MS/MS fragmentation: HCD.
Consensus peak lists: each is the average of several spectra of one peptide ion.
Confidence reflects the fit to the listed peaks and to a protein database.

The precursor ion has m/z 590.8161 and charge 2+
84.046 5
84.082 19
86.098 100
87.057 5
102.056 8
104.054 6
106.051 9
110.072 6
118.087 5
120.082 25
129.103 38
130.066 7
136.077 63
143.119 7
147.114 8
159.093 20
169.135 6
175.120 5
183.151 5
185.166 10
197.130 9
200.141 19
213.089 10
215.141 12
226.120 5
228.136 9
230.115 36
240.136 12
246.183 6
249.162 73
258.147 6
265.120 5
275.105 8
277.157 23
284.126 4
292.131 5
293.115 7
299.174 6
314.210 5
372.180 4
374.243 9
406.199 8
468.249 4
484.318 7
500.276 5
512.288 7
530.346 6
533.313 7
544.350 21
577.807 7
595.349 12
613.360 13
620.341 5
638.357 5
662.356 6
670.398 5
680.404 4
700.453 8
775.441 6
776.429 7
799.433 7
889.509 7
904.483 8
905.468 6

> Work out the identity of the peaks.
y1 +S: 106.051
y2 +W: 292.131
y4 +KL: 533.313
y5 +E: 662.356
y6 +L: 775.441
y7 +E: 904.483
b2 +LY: 277.157
b3 +E: 406.199
b6 +LEK: 776.429
b7 +L: 889.509
a2: 249.162
internal EK-H2O: 240.136
internal EK: 258.147
internal YE-CO: 265.120
internal YE-H2O: 275.105
internal YE: 293.115
internal ELE: 372.180
internal LEKL: 484.318
internal ELEK: 500.276
immonium E-H2O: 84.046
immonium K-NH3: 84.082
immonium L/I: 86.098
immonium E: 102.056
immonium Y: 136.077
immonium W: 159.093

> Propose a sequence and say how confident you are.
LYELEKLWS
Est. probability: 99%

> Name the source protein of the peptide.
Ribosomal silencing factor RsfS (rsfS, P0AAT6), residues 97 to 105.

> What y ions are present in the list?
y1, y2, y4, y5, y6 and y7.